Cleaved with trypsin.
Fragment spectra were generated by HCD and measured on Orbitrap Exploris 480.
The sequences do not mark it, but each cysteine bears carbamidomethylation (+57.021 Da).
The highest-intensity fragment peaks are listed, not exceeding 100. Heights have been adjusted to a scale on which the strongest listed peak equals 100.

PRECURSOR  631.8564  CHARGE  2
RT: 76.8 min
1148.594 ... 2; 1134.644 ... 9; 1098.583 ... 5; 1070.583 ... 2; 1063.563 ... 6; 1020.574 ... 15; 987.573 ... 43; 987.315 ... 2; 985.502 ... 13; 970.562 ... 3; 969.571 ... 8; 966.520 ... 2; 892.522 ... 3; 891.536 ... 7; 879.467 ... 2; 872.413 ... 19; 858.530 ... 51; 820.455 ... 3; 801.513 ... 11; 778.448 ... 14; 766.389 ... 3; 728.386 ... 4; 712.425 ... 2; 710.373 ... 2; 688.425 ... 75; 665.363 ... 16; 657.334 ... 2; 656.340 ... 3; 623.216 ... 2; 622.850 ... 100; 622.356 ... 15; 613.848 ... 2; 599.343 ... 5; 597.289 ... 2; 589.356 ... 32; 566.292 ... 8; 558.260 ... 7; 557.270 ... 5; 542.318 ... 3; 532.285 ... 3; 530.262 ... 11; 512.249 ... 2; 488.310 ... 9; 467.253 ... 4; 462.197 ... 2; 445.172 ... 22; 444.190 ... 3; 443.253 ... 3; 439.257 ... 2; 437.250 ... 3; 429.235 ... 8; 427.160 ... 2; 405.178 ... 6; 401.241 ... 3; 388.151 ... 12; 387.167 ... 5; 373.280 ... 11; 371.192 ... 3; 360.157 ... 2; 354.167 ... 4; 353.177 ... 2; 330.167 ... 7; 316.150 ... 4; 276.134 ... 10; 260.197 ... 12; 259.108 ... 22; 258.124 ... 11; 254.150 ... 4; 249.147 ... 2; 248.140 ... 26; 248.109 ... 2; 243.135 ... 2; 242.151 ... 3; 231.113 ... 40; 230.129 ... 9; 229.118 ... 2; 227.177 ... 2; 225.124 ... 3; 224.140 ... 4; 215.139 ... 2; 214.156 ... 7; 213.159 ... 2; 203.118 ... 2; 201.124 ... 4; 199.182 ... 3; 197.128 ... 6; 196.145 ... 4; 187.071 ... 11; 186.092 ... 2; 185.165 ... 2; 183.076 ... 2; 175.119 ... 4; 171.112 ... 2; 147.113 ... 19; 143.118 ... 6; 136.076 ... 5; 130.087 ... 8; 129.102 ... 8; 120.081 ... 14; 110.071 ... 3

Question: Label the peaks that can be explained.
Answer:
y_1+	147.113
y_2+	260.197
y_3+	373.280
y_4+	488.310
y_5+	589.356
y_6+	688.425
y_7+	801.513
y_8+	858.530
y_9+	987.573
y_10+	1134.644
b_2+	276.134
b_3+	405.178
b_4+	462.197
y_1-H2O+	129.102
y_1-NH3+	130.087
y_9-H2O+	969.571
b_2-H2O+	258.124
b_2-NH3+	259.108
b_3-H2O+	387.167
b_3-NH3+	388.151
b_4-H2O+	444.190
b_4-NH3+	445.172
b_5-H2O+	557.270
b_5-NH3+	558.260
b_6-H2O+	656.340
b_8-H2O+	872.413
b_9-H2O+	985.502
b_10-H2O+	1098.583
a_2+	248.140
prec-H2O++	622.850
int. GI-CO	143.118
int. GI	171.112
int. IV-CO	185.165
int. EG	187.071
int. LI-CO	199.182
int. VT	201.124
int. IV	213.159
int. LI	227.177
int. DL	229.118
int. VTD	316.150
int. TDL	330.167
int. IVTD	429.235
int. TDLI	443.253
Imm-F	120.081

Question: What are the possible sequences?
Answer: QFEGIVTDLIK
Assignment confidence: confident